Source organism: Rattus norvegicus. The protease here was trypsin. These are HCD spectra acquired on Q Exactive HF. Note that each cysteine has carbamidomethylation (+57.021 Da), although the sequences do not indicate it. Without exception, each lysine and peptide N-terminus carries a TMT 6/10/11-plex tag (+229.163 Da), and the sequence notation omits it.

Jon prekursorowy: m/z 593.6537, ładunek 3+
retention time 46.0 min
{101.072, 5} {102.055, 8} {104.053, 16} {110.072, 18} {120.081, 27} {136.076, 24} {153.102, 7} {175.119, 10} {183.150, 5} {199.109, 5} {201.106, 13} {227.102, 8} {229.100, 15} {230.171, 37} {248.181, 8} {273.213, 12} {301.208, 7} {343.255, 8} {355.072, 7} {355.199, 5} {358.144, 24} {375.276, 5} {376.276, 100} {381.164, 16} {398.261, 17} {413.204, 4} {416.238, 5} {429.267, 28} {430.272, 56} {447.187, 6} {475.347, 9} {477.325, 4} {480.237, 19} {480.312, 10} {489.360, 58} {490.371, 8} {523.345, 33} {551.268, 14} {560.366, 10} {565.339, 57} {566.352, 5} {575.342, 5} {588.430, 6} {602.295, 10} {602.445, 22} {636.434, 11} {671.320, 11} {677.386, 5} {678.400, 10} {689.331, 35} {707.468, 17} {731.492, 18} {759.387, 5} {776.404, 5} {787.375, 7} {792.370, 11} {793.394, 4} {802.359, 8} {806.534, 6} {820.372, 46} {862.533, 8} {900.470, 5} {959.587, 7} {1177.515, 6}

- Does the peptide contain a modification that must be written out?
  No reportable modification.

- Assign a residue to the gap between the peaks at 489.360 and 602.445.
  Gap: 113.085 | Match: leucine or isoleucine (L/I) | Residue mass: 113.084

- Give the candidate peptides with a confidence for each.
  {"ADGESMPMEILK": 0.99}

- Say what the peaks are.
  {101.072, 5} [?] {102.055, 8} [imm(E)] {104.053, 16} [imm(M)] {110.072, 18} [?] {120.081, 27} [?] {136.076, 24} [?] {153.102, 7} [?] {175.119, 10} [?] {183.150, 5} [?] {199.109, 5} [?] {201.106, 13} [?] {227.102, 8} [?] {229.100, 15} [?] {230.171, 37} [tag ion] {248.181, 8} [?] {273.213, 12} [a1+] {301.208, 7} [b1+] {343.255, 8} [?] {355.072, 7} [?] {355.199, 5} [?] {358.144, 24} [internal-PME] {375.276, 5} [?] {376.276, 100} [y1+] {381.164, 16} [?] {398.261, 17} [?] {413.204, 4} [?] {416.238, 5} [b2+] {429.267, 28} [?] {430.272, 56} [?] {447.187, 6} [?] {475.347, 9} [?] {477.325, 4} [?] {480.237, 19} [?] {480.312, 10} [?] {489.360, 58} [y2+] {490.371, 8} [?] {523.345, 33} [?] {551.268, 14} [?] {560.366, 10} [?] {565.339, 57} [?] {566.352, 5} [?] {575.342, 5} [?] {588.430, 6} [?] {602.295, 10} [b4+] {602.445, 22} [y3+] {636.434, 11} [?] {671.320, 11} [b5-H2O+] {677.386, 5} [?] {678.400, 10} [?] {689.331, 35} [b5+] {707.468, 17} [?] {731.492, 18} [y4+] {759.387, 5} [?] {776.404, 5} [?] {787.375, 7} [?] {792.370, 11} [?] {793.394, 4} [?] {802.359, 8} [b6-H2O+] {806.534, 6} [?] {820.372, 46} [b6+] {862.533, 8} [y5+] {900.470, 5} [?] {959.587, 7} [y6+] {1177.515, 6} [b9+]